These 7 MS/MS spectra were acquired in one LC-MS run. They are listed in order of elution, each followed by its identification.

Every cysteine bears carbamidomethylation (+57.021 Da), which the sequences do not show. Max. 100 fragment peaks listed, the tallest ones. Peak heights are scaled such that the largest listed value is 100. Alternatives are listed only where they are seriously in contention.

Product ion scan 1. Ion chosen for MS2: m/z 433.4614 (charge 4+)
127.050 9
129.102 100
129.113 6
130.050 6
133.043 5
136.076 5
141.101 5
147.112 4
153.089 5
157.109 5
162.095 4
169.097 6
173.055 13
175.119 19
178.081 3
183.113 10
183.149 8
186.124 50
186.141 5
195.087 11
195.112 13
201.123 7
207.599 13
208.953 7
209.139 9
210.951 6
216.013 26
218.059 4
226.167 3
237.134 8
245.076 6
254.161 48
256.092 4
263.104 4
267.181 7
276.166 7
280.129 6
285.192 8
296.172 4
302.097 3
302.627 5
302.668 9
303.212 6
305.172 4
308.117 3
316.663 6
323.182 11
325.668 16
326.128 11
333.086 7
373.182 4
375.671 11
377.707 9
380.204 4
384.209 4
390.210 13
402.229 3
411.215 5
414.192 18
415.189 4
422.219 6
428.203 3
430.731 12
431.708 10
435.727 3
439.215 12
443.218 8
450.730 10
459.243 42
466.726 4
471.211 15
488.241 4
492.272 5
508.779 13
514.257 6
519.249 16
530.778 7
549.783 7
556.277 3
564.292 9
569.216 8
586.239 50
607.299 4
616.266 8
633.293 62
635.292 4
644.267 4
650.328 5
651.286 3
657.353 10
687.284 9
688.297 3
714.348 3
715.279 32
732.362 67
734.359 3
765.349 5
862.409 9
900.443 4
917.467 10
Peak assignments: a1 129.113 | imm C(cam) 133.043 | y1-H2O 157.109 | GD internal 173.055 | y1 175.119 | GK internal 186.124 | b3^2 207.599 | CG internal 218.059 | a2 226.167 | b2-NH3 237.134 | DE internal 245.076 | b2 254.161 | y2 276.166 | VGK internal 285.192 | GDE internal 302.097 | CGD internal 333.086 | y3-NH3 373.182 | y3 390.210 | b3 414.192 | y7-NH3^2 422.219 | y7^2 430.731 | a4 443.218 | y8-NH3^2 450.730 | y8^2 459.243 | b4 471.211 | y9^2 508.779 | y4 519.249 | y10-H2O^2 564.292 | b5-NH3 569.216 | b5 586.239 | y5-NH3 616.266 | y5 633.293 | a6 687.284 | y6-H2O 714.348 | b6 715.279 | y6 732.362 | y8-NH3 900.443 | y8 917.467
Hits:
- RPCGDEVGKVNENTR	0.99

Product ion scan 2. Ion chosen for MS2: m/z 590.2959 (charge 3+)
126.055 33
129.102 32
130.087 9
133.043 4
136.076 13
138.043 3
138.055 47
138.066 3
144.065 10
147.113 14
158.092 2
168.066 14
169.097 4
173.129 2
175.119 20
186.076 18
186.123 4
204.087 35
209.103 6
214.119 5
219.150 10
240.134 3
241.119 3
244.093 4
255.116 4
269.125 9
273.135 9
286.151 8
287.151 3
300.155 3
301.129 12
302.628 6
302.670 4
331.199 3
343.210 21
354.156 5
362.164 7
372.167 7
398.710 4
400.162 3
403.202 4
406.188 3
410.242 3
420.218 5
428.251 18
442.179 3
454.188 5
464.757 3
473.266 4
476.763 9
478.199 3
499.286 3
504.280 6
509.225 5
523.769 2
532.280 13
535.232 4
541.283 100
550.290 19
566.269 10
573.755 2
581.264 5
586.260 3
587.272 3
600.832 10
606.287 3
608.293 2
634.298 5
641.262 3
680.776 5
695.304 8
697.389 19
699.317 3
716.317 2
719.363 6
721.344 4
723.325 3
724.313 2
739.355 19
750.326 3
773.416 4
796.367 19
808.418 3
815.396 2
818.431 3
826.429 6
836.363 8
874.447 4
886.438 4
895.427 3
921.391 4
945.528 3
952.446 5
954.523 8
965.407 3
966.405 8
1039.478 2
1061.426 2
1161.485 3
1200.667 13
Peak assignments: imm Y 136.076 | y1-NH3 158.092 | y1 175.119 | b2-NH3 287.151 | y3 403.202 | y4 566.269 | y5 695.304 | y6 796.367 | b8 874.447 | y7 895.427 | y8 952.446 | y9 1039.478
Hits:
- FRKPNSSGVTEYNNR	0.90

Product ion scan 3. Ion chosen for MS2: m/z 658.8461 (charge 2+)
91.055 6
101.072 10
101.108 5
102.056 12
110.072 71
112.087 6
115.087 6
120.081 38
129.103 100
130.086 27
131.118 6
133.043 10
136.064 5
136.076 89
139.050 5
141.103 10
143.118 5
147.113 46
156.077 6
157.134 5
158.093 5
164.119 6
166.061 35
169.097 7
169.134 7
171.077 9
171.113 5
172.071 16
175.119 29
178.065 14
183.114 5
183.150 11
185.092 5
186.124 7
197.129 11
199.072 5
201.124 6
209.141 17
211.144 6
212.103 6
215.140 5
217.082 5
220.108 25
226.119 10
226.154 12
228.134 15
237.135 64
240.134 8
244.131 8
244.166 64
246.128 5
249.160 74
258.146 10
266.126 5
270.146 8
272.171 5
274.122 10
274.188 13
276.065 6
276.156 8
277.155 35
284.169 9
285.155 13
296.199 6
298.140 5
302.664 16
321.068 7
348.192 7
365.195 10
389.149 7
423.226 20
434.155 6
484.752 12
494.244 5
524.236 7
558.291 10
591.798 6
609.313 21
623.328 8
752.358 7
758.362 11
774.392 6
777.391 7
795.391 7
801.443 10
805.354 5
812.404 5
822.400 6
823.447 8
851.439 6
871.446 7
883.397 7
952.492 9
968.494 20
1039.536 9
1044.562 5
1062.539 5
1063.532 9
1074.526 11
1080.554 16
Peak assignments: imm Q 101.072 | imm K 101.108 | imm E 102.056 | imm H 110.072 | imm F 120.081 | y1-H2O 129.103 | y1-NH3 130.086 | y1 147.113 | a2 209.141 | b2 237.135 | y2-H2O 258.146 | y2 276.156 | TVF internal 348.192 | b3 365.195 | y3 423.226 | b4 494.244 | y10^2 609.313 | y5 623.328 | b7-H2O 777.391 | b7 795.391 | y7 823.447 | y8 952.492 | y9-H2O 1062.539 | y9-NH3 1063.532 | y9 1080.554
Hits:
- VHQESLTVFEK	0.99

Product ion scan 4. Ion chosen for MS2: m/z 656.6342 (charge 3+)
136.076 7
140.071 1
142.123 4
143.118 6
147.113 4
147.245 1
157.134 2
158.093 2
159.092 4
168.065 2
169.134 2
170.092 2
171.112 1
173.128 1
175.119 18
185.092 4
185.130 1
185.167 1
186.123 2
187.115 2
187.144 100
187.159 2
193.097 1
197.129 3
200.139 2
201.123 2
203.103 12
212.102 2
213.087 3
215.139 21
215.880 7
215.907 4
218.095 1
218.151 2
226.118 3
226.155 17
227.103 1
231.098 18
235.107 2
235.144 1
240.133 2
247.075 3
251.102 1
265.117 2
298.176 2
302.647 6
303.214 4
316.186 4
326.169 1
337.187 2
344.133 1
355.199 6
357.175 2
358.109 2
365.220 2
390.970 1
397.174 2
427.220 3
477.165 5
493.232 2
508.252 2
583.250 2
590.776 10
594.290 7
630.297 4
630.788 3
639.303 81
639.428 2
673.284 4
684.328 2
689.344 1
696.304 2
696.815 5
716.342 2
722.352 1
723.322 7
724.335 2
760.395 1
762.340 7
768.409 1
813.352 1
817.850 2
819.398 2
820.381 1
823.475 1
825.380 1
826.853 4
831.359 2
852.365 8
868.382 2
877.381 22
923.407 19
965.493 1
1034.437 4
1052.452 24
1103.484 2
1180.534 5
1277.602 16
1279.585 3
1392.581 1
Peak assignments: y1-NH3 158.093 | y1 175.119 | DP-CO internal 185.092 | a2 187.144 | b2-H2O 197.129 | TE-CO internal 203.103 | DP internal 213.087 | b2 215.139 | PK internal 226.155 | TE internal 231.098 | MD internal 247.075 | b3-H2O 298.176 | y2 303.214 | b3 316.186 | PKE-H2O internal 337.187 | PKE internal 355.199 | b4-H2O 427.220 | TEMD internal 477.165 | y9^2 590.776 | y4 594.290 | y10-H2O^2 630.297 | y10-NH3^2 630.788 | y10^2 639.303 | b6-H2O 673.284 | y11^2 696.815 | y5 723.322 | y12^2 762.340 | y13-H2O^2 817.850 | y13^2 826.853 | y6 852.365 | y14-H2O^2 868.382 | y14^2 877.381 | y7 923.407 | y8-H2O 1034.437 | y8 1052.452 | y9 1180.534 | y10 1277.602
Hits:
- TLTEMDPKEAEECMKR	0.99

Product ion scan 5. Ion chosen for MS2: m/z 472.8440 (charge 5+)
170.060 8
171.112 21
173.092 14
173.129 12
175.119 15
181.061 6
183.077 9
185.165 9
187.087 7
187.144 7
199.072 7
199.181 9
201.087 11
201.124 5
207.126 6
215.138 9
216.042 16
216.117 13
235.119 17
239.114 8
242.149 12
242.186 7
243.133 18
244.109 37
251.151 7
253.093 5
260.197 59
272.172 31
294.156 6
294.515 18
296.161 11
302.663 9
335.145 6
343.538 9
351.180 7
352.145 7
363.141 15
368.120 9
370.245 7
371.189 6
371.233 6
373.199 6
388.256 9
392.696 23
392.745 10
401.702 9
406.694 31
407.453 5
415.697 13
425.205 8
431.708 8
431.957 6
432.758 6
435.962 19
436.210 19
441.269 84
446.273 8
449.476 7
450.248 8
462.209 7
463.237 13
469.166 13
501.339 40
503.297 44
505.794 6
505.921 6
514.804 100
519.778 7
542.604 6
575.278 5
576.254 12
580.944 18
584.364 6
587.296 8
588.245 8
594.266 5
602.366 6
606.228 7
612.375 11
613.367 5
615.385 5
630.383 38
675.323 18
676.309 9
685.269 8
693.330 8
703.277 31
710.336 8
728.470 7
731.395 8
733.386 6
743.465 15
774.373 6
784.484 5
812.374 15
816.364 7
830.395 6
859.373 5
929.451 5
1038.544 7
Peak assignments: y2-H2O 242.186 | y2 260.197 | NHV internal 351.180 | b3-H2O 363.141 | HDD internal 368.120 | b7-H2O^2 406.694 | b7^2 415.697 | y3 446.273 | HVNV internal 450.248 | b4-H2O 462.209 | b8-H2O^2 463.237 | THDD internal 469.166 | y4 503.297 | b9-H2O^2 519.778 | b5-H2O 576.254 | b5 594.266 | y5 602.366 | b6-H2O 675.323 | b6-NH3 676.309 | b6 693.330 | PHTHDD internal 703.277 | b7-H2O 812.374 | b7 830.395 | b16^2 929.451 | b9-H2O 1038.544
Hits:
- ENHVNVHIIPHTHDDVGWLK	0.90

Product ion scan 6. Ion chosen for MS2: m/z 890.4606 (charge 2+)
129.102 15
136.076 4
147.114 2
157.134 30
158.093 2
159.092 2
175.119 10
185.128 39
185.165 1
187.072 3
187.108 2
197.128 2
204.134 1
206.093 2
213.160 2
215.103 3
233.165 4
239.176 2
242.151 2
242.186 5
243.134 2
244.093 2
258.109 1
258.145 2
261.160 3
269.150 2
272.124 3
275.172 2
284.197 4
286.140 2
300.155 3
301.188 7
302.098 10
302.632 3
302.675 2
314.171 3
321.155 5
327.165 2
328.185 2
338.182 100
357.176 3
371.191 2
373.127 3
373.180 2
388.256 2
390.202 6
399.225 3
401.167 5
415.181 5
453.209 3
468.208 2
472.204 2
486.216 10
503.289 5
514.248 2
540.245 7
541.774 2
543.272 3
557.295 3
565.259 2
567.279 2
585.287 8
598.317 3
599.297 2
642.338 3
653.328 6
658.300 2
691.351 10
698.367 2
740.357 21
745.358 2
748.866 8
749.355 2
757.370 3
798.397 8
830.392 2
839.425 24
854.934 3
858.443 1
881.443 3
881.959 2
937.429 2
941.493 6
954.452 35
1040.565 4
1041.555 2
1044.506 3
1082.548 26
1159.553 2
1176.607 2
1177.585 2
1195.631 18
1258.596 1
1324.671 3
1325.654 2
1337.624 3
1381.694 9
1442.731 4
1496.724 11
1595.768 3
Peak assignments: imm Y 136.076 | a2 157.134 | y1-NH3 158.093 | y1 175.119 | b2 185.128 | LV-CO internal 185.165 | GE internal 187.072 | VS internal 187.108 | LV internal 213.160 | VD internal 215.103 | LK internal 242.186 | EL internal 243.134 | VDG internal 272.124 | b3 284.197 | GEL internal 300.155 | DGE internal 302.098 | y2-NH3 321.155 | LVD internal 328.185 | y2 338.182 | b4 399.225 | VDGE internal 401.167 | DGEL internal 415.181 | y3 453.209 | y4 540.245 | y9^2 541.774 | a6 557.295 | b6-H2O 567.279 | b6 585.287 | y10^2 598.317 | y5 653.328 | y12^2 691.351 | b7 698.367 | y6 740.357 | y13^2 748.866 | y14^2 798.397 | y7 839.425 | y15^2 854.934 | y8-NH3 937.429 | b9 941.493 | y8 954.452 | b10 1040.565 | y9 1082.548 | y10 1195.631 | y11 1324.671 | y12 1381.694 | b14 1442.731 | y13 1496.724
Hits:
- ALVDGELKDVSLSDYR	0.99

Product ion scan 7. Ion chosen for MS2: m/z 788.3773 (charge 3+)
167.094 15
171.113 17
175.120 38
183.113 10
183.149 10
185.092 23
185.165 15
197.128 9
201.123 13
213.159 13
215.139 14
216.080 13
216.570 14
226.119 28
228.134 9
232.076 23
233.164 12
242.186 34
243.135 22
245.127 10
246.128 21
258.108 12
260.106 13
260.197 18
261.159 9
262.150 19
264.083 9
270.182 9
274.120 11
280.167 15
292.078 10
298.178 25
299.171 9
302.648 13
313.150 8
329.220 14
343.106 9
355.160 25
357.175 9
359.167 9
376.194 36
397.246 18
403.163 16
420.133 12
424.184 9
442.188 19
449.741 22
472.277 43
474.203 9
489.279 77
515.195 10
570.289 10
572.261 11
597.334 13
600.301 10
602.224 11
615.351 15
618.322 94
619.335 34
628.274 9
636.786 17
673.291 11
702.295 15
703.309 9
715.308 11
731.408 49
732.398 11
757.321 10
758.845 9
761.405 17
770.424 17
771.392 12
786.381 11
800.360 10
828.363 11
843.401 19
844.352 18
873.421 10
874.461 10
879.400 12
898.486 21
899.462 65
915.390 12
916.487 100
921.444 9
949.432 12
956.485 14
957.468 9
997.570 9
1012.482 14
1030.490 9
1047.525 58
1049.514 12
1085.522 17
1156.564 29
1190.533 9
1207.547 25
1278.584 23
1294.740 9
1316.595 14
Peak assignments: GL internal 171.113 | y1 175.120 | SP internal 185.092 | LE-CO internal 215.139 | PQ internal 226.119 | LN internal 228.134 | AC internal 232.076 | b2 242.186 | LE internal 243.135 | y2-NH3 245.127 | CL-CO internal 246.128 | QE internal 258.108 | MQ internal 260.106 | y2 262.150 | CM-CO internal 264.083 | CL internal 274.120 | CM internal 292.078 | QGL internal 299.171 | SPQ internal 313.150 | b3 329.220 | PQE internal 355.160 | ELN internal 357.175 | y3-NH3 359.167 | y3 376.194 | ECL internal 403.163 | y8-H2O^2 449.741 | CLEA internal 474.203 | y4 489.279 | PQEC internal 515.195 | y5-H2O 600.301 | y5 618.322 | PQECL internal 628.274 | b12-H2O^2 715.308 | y6 731.408 | PQECLE internal 757.321 | y7-H2O 770.424 | y7-NH3 771.392 | b7 843.401 | b15^2 873.421 | y8-H2O 898.486 | y8-NH3 899.462 | y8 916.487 | b8 956.485 | y9-NH3 1030.490 | y9 1047.525 | b9 1085.522 | b10 1156.564 | y10-NH3 1190.533 | y10 1207.547 | y11 1278.584 | b11 1316.595
Hits:
- LKSPQECLEACMQGLELNSR	0.99

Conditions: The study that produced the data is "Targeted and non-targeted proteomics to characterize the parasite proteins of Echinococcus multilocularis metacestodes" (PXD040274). The sample material stems from Echinococcus multilocularis. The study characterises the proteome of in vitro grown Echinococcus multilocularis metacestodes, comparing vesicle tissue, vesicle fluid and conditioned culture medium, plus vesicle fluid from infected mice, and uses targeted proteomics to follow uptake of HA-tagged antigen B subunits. Experimental condition: material: metacestode vesicle tissue; method: nanoLC C18, Q Exactive, data-dependent label-free. Digestion enzyme: trypsin. The spectra were recorded with HCD fragmentation.